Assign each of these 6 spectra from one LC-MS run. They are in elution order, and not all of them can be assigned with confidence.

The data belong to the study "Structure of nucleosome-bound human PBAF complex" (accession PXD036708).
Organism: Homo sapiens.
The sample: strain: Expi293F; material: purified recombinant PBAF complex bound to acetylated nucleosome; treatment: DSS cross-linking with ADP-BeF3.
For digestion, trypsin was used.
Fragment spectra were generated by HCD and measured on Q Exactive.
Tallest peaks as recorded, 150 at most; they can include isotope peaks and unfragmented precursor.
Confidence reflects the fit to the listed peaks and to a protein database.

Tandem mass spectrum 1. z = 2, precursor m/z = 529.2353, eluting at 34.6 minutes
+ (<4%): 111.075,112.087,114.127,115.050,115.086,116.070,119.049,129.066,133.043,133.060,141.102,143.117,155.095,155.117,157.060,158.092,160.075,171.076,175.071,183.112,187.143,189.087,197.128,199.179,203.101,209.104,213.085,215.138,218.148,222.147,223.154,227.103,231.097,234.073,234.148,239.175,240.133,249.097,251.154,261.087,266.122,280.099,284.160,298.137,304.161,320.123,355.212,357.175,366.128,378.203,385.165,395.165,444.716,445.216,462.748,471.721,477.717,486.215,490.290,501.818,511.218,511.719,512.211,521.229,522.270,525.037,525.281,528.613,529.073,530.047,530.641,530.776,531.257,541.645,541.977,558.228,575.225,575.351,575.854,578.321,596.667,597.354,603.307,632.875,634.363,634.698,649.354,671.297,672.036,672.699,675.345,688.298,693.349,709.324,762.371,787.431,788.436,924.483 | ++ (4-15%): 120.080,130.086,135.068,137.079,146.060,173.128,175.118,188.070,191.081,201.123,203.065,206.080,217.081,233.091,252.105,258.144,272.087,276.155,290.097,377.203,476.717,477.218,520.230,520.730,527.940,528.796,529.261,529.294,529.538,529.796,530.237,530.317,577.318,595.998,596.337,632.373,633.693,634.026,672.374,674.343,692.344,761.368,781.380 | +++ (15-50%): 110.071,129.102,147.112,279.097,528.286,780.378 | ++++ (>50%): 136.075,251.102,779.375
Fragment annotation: y1 +K = 147.112; y2 +E = 276.155; y3 +T = 377.203; y4 +L = 490.290; y5 +S = 577.318; y6 +D = 692.344; y7 +S = 779.375; y8^2 +Y = 471.721; b2 +DY = 279.097; b3 +S = 366.128; y1-H2O = 129.102; y1-NH3 = 130.086; y2-H2O = 258.144; y7-H2O = 761.368; b2-H2O = 261.087; a2 = 251.102; precursor-H2O^2 = 520.230; SL-CO internal = 173.128; SD-CO internal = 175.071; SL-H2O internal = 183.112; LT-CO internal = 187.143; LT-H2O internal = 197.128; SL internal = 201.123; SD internal = 203.065; TE-CO internal = 203.101; TE-H2O internal = 213.085; LT internal = 215.138; TE internal = 231.097; SDS-H2O internal = 272.087; SDS internal = 290.097; Imm-Y = 136.075; Imm-Y+i = 137.079; a2+i = 252.105; b2+i = 280.099; y3+i = 378.203; precursor-H2O^2+i = 520.730; precursor-H2O^2+2i = 521.229; y5+i = 578.321; y6+i = 693.349; y7-H2O+i = 762.371; y7+i = 780.378; y7+2i = 781.380
Interpretation: DYSDSLTEK 0.99
Chemical formula: C44H68N10O20; Calculated mass: 1056.4611 Da; Error: -4.8 ppm; Peptide ends: one end was not made by the enzyme

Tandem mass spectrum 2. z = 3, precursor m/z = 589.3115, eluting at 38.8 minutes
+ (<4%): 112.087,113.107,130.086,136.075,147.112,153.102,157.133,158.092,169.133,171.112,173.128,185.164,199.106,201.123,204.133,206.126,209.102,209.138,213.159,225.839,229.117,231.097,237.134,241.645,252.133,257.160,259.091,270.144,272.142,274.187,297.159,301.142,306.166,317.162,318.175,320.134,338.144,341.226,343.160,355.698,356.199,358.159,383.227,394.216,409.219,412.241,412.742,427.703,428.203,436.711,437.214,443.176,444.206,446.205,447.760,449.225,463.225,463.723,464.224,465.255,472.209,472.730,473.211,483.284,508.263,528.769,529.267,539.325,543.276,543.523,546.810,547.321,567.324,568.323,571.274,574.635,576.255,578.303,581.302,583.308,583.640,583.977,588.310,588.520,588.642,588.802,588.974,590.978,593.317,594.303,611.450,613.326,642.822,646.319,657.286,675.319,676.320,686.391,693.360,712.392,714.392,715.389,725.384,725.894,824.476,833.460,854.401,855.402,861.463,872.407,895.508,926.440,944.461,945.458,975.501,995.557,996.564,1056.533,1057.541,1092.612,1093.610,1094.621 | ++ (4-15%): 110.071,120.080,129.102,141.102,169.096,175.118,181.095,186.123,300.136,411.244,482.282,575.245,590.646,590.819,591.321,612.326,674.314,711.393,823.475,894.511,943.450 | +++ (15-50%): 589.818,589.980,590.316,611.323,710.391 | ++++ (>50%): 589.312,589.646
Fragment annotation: y1 +R = 175.118; y2 +V = 274.187; y3 +H = 411.244; y3^2 = 206.126; y4 +A = 482.282; y4^2 = 241.645; y5 +E = 611.323; y5^2 = 306.166; y6 +V = 710.391; y6^2 = 355.698; y7 +L = 823.475; y7^2 = 412.241; y8 +A = 894.511; y8^2 = 447.760; y9 +T = 995.557; y10 +P = 1092.612; y10^2 = 546.810; y13^2 +EEV = 725.384; b2 +MK[Carbamidomethyl] = 317.162; b3 +E = 446.205; b4 +E = 575.245; b5 +V = 674.314; b7 +PT = 872.407; b7^2 = 436.711; b8 +A = 943.450; b9 +L = 1056.533; b9^2 = 528.769; b10^2 +V = 578.303; b11^2 +E = 642.822; y1-NH3 = 158.092; y2-NH3 = 257.160; y3-NH3 = 394.216; y4-NH3 = 465.255; y5-H2O = 593.317; y5-NH3 = 594.303; y5-H2O^2 = 297.159; y6-NH3 = 693.360; b2-NH3 = 300.136; b5-NH3 = 657.286; b7-H2O = 854.401; b7-H2O^2 = 427.703; b8-H2O^2 = 463.225; a5 = 646.319; precursor-H2O^3 = 583.308; precursor-NH3^3 = 583.640; precursor^3 = 589.312; PT-CO internal = 171.112; PT-H2O internal = 181.095; LV-CO internal = 185.164; PT internal = 199.106; EV-CO internal = 201.123; AH internal = 209.102; HV-CO internal = 209.138; LV internal = 213.159; EV internal = 229.117; EE-CO internal = 231.097; HV internal = 237.134; PTA-H2O internal = 252.133; EE internal = 259.091; PTA internal = 270.144; EAH-H2O internal = 320.134; EAH internal = 338.144; EEV internal = 358.159; PTAL internal = 383.227; VEAH internal = 437.214; K[Carbamidomethyl]EE internal = 444.206; K[Carbamidomethyl]EEV internal = 543.276; Imm-H = 110.071; Imm-R-NH3 = 112.087; b2-NH3+i = 301.142; y6^2+i = 356.199; y7^2+i = 412.742; b7-H2O^2+i = 428.203; b8-H2O^2+i = 463.723; b8-H2O^2+2i = 464.224; y4+i = 483.284; b9^2+i = 529.267; precursor-NH3^3+i = 583.977; precursor^3+i = 589.646; precursor^3+2i = 589.980; precursor^3+3i = 590.316; y5+i = 612.326; y5+2i = 613.326; b5+i = 675.319; b5+2i = 676.320; y6+i = 711.393; y6+2i = 712.392; y7+i = 824.476; b7-H2O+i = 855.402; y8+i = 895.508; b8+i = 944.461; b8+2i = 945.458; y9+i = 996.564; b9+i = 1057.541; y10+i = 1093.610; y10+2i = 1094.621
Interpretation: MK[Carbamidomethyl]EEVPTALVEAHVR 0.40 / [Carbamidomethyl]-MKEEVPTALVEAHVR 0.25 / M[Carbamidomethyl]KEEVPTALVEAHVR 0.10
The site of the modification is ambiguous.

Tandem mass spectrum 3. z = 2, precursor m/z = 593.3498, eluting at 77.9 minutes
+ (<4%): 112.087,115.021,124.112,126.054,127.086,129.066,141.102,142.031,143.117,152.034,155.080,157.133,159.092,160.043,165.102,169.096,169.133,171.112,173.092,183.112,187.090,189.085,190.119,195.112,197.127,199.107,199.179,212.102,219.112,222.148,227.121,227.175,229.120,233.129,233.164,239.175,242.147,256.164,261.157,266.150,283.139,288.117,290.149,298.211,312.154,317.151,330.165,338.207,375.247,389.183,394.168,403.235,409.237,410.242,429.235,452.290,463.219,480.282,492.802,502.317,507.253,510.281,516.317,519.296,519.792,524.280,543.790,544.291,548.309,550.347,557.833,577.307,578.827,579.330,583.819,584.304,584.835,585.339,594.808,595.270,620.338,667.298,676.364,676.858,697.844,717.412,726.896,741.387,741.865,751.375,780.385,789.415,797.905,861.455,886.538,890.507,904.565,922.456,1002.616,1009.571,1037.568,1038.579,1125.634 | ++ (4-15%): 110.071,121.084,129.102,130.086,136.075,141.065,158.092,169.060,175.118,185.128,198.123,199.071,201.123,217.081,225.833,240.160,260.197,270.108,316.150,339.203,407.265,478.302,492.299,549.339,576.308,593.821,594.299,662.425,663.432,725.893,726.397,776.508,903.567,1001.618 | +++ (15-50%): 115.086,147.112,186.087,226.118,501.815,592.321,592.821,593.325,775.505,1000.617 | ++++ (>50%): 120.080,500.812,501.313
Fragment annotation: y1 +K = 147.112; y2 +I = 260.197; y3 +F = 407.265; y4 +A = 478.302; y5 +A = 549.339; y6 +L = 662.425; y7 +L = 775.505; y8 +Q = 903.567; y8^2 = 452.290; y9 +P = 1000.617; y9^2 = 500.812; y10^2 +N = 557.833; b2 +AN = 186.087; b3 +P = 283.139; b5 +QL = 524.280; y1-H2O = 129.102; y1-NH3 = 130.086; y8-NH3 = 886.538; y9-NH3^2 = 492.299; b2-NH3 = 169.060; b4-NH3 = 394.168; b5-NH3 = 507.253; b6-NH3 = 620.338; a2 = 158.092; precursor-NH3^2 = 584.835; LA-CO internal = 157.133; LA internal = 185.128; PQ-CO internal = 198.123; LL-CO internal = 199.179; NP internal = 212.102; AF internal = 219.112; PQ internal = 226.118; LL internal = 227.175; FI-CO internal = 233.164; QL internal = 242.147; LAA internal = 256.164; FI internal = 261.157; AAF internal = 290.149; LLA internal = 298.211; PQL internal = 339.203; LAAF internal = 403.235; Imm-F = 120.080; Imm-F+i = 121.084; b2+i = 187.090; PQ internal+i = 227.121; y9-NH3^2+i = 492.802; y9^2+i = 501.313; y9^2+2i = 501.815; y9^2+3i = 502.317; y5+i = 550.347; precursor-NH3^2+i = 585.339; y6+i = 663.432; y7+i = 776.508; y8+i = 904.565; y9+i = 1001.618; y9+2i = 1002.616
Interpretation: ANPQLLAAFIK 0.99
Chemical formula: C56H92N14O14; Calculated mass: 1184.6917 Da; Error: -5.6 ppm; Peptide ends: one end was not made by the enzyme

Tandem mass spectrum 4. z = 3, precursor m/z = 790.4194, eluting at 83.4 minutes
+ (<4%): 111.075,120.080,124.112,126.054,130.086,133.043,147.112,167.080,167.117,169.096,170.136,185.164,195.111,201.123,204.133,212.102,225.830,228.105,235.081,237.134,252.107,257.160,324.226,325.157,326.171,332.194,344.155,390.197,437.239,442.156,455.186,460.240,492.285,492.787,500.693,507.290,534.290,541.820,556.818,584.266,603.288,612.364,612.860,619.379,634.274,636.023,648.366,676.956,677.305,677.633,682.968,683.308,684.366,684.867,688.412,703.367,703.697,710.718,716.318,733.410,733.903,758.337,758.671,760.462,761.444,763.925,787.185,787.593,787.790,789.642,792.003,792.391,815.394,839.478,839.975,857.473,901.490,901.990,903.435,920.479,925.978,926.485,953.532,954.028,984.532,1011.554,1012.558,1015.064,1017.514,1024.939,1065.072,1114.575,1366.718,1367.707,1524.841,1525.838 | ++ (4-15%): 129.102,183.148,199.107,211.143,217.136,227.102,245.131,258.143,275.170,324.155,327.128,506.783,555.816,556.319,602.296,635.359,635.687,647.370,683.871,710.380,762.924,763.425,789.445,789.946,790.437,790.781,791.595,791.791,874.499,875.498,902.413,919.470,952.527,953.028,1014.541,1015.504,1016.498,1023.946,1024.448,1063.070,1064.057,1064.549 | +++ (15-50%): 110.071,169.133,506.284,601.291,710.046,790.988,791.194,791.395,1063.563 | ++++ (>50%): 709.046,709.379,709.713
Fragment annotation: y1 +K = 147.112; y2 +Q = 275.170; y3 +D = 390.197; y5 +PN = 601.291; y6 +D = 716.318; y7 +V = 815.394; y8 +S = 902.413; y9 +I = 1015.504; y10 +V = 1114.575; y16^2 = 901.490; y18^2 +PE = 1014.541; y19^2 +P = 1063.070; y19^3 = 709.046; b2 +LM = 245.131; y1-H2O = 129.102; y1-NH3 = 130.086; y2-H2O = 257.160; y2-NH3 = 258.143; y5-NH3 = 584.266; a2 = 217.136; PPE internal = 324.155; PII internal = 324.226; DPN internal = 327.128; PEPI internal = 437.239; DPND internal = 442.156; PNDQ internal = 455.186; PPEPI internal = 534.290; PPEPII internal = 647.370; PIIINH internal = 688.412; Imm-H = 110.071; Imm-H+i = 111.075; PPE internal+i = 325.157; y5+i = 602.296; y19^3+i = 709.379; y19^3+2i = 709.713; y19^3+3i = 710.046; y16^2+i = 901.990; y9+i = 1016.498; y19^2+i = 1063.563; y19^2+2i = 1064.057; y19^2+3i = 1064.549
Interpretation: LMPPEPIIINHVISVDPNDQK 0.99
Chemical formula: C106H173N27O32S; Calculated mass: 2368.2461 Da; Error: -4.1 ppm; Peptide ends: one end was not made by the enzyme

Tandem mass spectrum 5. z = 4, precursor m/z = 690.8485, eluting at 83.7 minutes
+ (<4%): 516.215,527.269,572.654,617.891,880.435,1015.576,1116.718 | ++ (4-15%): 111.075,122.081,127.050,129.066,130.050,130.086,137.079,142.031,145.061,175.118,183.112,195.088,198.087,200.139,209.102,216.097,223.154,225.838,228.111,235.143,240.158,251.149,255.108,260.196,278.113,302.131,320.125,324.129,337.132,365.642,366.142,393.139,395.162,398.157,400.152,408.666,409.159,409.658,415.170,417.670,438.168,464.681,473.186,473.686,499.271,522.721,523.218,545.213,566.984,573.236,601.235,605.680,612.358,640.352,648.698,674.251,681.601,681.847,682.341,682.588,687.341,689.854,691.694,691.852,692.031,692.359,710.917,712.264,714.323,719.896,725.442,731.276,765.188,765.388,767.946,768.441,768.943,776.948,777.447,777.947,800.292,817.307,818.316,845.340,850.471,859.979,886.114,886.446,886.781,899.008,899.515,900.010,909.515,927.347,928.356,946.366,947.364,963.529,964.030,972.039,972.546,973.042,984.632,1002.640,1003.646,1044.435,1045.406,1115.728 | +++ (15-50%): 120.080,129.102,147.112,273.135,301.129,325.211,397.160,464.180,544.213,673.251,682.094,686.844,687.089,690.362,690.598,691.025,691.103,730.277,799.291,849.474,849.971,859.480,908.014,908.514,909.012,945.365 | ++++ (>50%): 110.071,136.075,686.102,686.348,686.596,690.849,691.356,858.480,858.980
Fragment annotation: y1 +K = 147.112; b2 +HY = 301.129; b3 +N = 415.170; b4 +E = 544.213; b5 +E = 673.251; b5^2 = 337.132; b6 +G = 730.277; b6^2 = 365.642; b7 +S = 817.307; b7^2 = 409.159; b8 +Q = 945.365; b8^2 = 473.186; b9 +V = 1044.435; b9^2 = 522.721; y1-H2O = 129.102; y1-NH3 = 130.086; b3-H2O = 397.160; b6-H2O = 712.264; b7-H2O = 799.291; b7-H2O^2 = 400.152; b8-H2O = 927.347; b8-H2O^2 = 464.180; a2 = 273.135; a4 = 516.215; DAH internal = 324.129; YND internal = 393.139; Imm-H = 110.071; Imm-Y = 136.075; Imm-H+i = 111.075; Imm-Y+i = 137.079; b2+i = 302.131; b6^2+i = 366.142; b7^2+i = 409.658; b8-H2O^2+i = 464.681; b8^2+i = 473.686; b9^2+i = 523.218; b4+i = 545.213; b5+i = 674.251; b6+i = 731.276; b7-H2O+i = 800.292; b7+i = 818.316; b8-H2O+i = 928.356; b8+i = 946.366; b8+2i = 947.364
Interpretation: HYNEEGSQVYNDAHILEKLLKEK via the M+3 peak 0.75 / HYNEEGSQVYN[Deamidated]DAHILEKLLKEK via the M+2 peak 0.15
A deamidated peptide is hard to tell from a heavier isotope of the unmodified one.

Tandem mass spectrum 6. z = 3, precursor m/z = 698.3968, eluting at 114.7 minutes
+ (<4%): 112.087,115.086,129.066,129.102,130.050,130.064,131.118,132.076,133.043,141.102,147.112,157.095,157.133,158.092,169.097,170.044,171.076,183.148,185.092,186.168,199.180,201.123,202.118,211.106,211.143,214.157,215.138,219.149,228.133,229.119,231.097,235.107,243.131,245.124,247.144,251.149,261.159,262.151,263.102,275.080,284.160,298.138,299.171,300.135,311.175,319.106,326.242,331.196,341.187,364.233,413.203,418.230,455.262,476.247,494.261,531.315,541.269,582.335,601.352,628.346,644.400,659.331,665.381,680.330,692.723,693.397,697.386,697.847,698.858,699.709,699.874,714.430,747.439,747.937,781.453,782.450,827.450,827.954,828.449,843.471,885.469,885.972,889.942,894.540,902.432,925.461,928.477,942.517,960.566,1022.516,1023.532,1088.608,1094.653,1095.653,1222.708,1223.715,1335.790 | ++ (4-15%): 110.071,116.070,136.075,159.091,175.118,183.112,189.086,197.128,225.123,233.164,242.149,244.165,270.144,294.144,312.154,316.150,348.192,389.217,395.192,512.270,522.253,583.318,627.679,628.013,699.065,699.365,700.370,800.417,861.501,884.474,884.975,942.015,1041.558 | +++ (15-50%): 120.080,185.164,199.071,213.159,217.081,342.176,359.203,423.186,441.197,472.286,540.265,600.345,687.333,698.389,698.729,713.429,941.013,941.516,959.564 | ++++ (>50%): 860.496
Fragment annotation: y1 +K = 147.112; y2 +P = 244.165; y3 +S = 331.196; y4 +S = 418.230; y5 +L = 531.315; y6 +L = 644.400; y7 +H = 781.453; y8 +L = 894.540; y10 +SL = 1094.653; y11 +Q = 1222.708; y12 +L = 1335.790; y14^2 +SA = 747.439; y15^2 +C[Carbamidomethyl] = 827.450; y16^2 +N = 884.474; y17^2 +L = 941.013; y17^3 = 627.679; b2 +VI = 213.159; b3 +L = 326.242; y1-H2O = 129.102; y3-H2O^2 = 157.095; a2 = 185.164; precursor-NH3^3 = 692.723; Imm-H = 110.071; Imm-C(cam) = 133.043; a2+i = 186.168; y17^3+i = 628.013; y17^3+2i = 628.346; y14^2+i = 747.937; y7+i = 782.450; y15^2+i = 827.954; y15^2+2i = 828.449; y16^2+i = 884.975; y16^2+2i = 885.469; y16^2+3i = 885.972; y17^2+i = 941.516; y17^2+2i = 942.015; y17^2+3i = 942.517; y10+i = 1095.653; y11+i = 1223.715
Interpretation: VILNC[Carbamidomethyl]SALQSLLHLLSSPK 0.90
Chemical formula: C93H161N25O27S; Calculated mass: 2092.1714 Da; Error: -1.4 ppm; Peptide ends: one end was not made by the enzyme